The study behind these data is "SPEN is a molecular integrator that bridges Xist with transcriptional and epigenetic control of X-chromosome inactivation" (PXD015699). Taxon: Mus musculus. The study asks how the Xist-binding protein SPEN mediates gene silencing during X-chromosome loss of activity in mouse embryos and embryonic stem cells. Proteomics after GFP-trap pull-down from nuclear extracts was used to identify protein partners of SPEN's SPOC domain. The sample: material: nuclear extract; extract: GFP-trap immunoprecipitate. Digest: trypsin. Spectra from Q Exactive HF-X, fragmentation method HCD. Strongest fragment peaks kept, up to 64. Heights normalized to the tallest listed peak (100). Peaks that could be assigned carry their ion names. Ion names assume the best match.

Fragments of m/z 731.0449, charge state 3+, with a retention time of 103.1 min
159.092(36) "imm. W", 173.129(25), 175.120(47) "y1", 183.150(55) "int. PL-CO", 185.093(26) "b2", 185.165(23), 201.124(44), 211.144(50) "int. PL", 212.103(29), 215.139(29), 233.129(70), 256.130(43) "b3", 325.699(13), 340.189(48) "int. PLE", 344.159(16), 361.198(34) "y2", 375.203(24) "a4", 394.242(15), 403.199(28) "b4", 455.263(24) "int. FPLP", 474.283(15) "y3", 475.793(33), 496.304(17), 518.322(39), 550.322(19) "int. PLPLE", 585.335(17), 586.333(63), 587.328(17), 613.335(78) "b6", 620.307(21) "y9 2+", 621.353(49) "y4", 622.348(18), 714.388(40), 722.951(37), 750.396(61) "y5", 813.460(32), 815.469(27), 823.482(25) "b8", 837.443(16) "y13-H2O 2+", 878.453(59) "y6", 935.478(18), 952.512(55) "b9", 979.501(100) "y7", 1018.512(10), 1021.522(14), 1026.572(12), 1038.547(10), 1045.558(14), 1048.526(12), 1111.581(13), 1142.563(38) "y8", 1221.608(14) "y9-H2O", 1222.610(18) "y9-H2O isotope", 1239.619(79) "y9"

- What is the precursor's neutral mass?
  The value is 2190.113 Da, the product of (m/z − 1.00728) and 3.

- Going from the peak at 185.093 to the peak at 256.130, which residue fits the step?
  Taking the difference yields 71.037, in agreement with alanine (A), residue mass 71.037.

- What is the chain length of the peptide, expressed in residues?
  Its length is 18 residues.

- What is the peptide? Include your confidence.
    SPAFPLPLEPYTQEFLWR (confident)